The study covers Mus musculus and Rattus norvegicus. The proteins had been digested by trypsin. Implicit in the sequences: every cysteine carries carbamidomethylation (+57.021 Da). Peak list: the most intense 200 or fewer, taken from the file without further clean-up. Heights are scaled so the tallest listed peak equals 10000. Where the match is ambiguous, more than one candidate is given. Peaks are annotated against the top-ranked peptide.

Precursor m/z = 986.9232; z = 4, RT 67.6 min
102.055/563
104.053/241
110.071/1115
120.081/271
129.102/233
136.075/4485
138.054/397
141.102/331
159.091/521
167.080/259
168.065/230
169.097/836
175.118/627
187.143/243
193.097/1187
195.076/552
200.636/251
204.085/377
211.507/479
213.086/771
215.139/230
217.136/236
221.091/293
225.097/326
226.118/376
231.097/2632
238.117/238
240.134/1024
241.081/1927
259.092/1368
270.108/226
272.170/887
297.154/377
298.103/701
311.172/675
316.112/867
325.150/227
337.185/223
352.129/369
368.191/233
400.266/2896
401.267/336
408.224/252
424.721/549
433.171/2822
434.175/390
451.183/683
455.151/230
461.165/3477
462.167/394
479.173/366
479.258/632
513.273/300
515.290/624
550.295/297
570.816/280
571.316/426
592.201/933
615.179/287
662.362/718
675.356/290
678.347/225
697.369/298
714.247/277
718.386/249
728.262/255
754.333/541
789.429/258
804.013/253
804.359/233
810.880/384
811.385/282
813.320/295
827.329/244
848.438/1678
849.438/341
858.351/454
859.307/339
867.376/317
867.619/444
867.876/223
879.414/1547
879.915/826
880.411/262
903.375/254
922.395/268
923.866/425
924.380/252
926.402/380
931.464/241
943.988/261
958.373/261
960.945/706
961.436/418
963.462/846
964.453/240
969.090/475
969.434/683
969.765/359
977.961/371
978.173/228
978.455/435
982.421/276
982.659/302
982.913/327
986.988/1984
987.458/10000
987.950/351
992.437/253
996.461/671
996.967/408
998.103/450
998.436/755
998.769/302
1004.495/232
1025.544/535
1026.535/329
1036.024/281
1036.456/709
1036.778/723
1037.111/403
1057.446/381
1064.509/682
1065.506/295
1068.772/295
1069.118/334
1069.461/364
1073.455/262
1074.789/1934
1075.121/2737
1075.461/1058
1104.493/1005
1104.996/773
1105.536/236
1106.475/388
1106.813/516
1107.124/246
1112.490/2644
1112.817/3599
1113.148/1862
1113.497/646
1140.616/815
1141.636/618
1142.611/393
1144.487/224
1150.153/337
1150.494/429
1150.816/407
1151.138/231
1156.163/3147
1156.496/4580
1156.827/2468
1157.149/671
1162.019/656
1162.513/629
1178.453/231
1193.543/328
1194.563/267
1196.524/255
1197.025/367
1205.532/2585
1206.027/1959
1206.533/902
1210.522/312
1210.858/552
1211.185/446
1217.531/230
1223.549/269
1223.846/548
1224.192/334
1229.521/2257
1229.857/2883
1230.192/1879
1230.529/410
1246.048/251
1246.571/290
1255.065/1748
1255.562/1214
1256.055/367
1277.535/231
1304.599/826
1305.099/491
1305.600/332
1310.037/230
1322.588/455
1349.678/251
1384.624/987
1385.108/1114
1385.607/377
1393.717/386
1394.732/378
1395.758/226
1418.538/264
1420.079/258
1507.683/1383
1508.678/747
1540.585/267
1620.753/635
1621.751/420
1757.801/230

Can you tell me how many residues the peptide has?
33 residues long.

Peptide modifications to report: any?
No.

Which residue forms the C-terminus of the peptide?
Arginine, i.e. R.

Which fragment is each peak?
* 175.118 = y1 +R
* 272.170 = y2 +P
* 400.266 = y3 +K
* 200.636 = y3(2+)
* 515.290 = y4 +D
* 662.362 = y5 +F
* 848.438 = y6 +W
* 424.721 = y6(2+)
* 963.462 = y7 +D
* 1064.509 = y8 +T
* 1193.543 = y9 +E
* 1322.588 = y10 +E
* 1507.683 = y12 +GQ
* 754.333 = y12(2+)
* 1620.753 = y13 +L
* 810.880 = y13(2+)
* 1757.801 = y14 +H
* 879.414 = y14(2+)
* 960.945 = y15(2+) +Y
* 996.461 = y16(2+) +A
* 1104.493 = y18(2+) +SE
* 1162.019 = y19(2+) +D
* 1205.532 = y20(2+) +S
* 804.013 = y20(3+)
* 1255.065 = y21(2+) +V
* 1304.599 = y22(2+) +V
* 1384.624 = y23(2+) +C
* 969.090 = y24(3+) +H
* 998.103 = y25(3+) +S
* 1036.456 = y26(3+) +D
* 1074.789 = y27(3+) +D
* 1112.490 = y28(3+) +L
* 1156.163 = y29(3+) +M
* 1210.522 = y30(3+) +Y
* 1229.521 = y31(3+) +G
* 922.395 = y31(4+)
* 259.092 = b2 +EE
* 316.112 = b3 +G
* 479.173 = b4 +Y
* 813.320 = b21(3+)
* 1196.524 = y20-18(2+)
* 1246.048 = y21-18(2+)
* 1246.571 = y21-17(2+)
* 241.081 = b2-18
* 298.103 = b3-18
* 461.165 = b4-18
* 592.201 = b5-18
* 1418.538 = b12-18
* 1540.585 = b27-17(2+)
* 102.055 = a1
* 231.097 = a2
* 451.183 = a4
* 982.421 = precursor-18(4+)
* 982.659 = precursor-17(4+)
* 193.097 = internal GY-28
* 221.091 = internal GY
* 225.097 = internal SH
* 352.129 = internal GYM
* 455.151 = internal DDSH
* 104.053 = imm. M
* 110.071 = imm. H
* 120.081 = imm. F
* 136.075 = imm. Y
* 159.091 = imm. W
* 401.267 = y3 isotope
* 462.167 = b4-18 isotope
* 804.359 = y20(3+) isotope
* 811.385 = y13(2+) isotope
* 849.438 = y6 isotope
* 879.915 = y14(2+) isotope
* 880.411 = y14(2+) 2nd isotope
* 961.436 = y15(2+) isotope
* 964.453 = y7 isotope
* 969.434 = y24(3+) isotope
* 969.765 = y24(3+) 2nd isotope
* 982.913 = precursor-17(4+) isotope
* 996.967 = y16(2+) isotope
* 998.436 = y25(3+) isotope
* 998.769 = y25(3+) 2nd isotope
* 1036.778 = y26(3+) isotope
* 1037.111 = y26(3+) 2nd isotope
* 1065.506 = y8 isotope
* 1075.121 = y27(3+) isotope
* 1075.461 = y27(3+) 2nd isotope
* 1104.996 = y18(2+) isotope
* 1112.817 = y28(3+) isotope
* 1113.148 = y28(3+) 2nd isotope
* 1113.497 = y28(3+) 3rd isotope
* 1156.496 = y29(3+) isotope
* 1156.827 = y29(3+) 2nd isotope
* 1157.149 = y29(3+) 3rd isotope
* 1162.513 = y19(2+) isotope
* 1194.563 = y9 isotope
* 1197.025 = y20-18(2+) isotope
* 1206.027 = y20(2+) isotope
* 1206.533 = y20(2+) 2nd isotope
* 1210.858 = y30(3+) isotope
* 1211.185 = y30(3+) 2nd isotope
* 1229.857 = y31(3+) isotope
* 1230.192 = y31(3+) 2nd isotope
* 1230.529 = y31(3+) 3rd isotope
* 1255.562 = y21(2+) isotope
* 1256.055 = y21(2+) 2nd isotope
* 1305.099 = y22(2+) isotope
* 1305.600 = y22(2+) 2nd isotope
* 1385.108 = y23(2+) isotope
* 1385.607 = y23(2+) 2nd isotope
* 1508.678 = y12 isotope
* 1621.751 = y13 isotope

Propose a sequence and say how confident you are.
EEGYMLDDSHCVVSDSEAYHLGQEETDWFDKPR (prob. 0.99)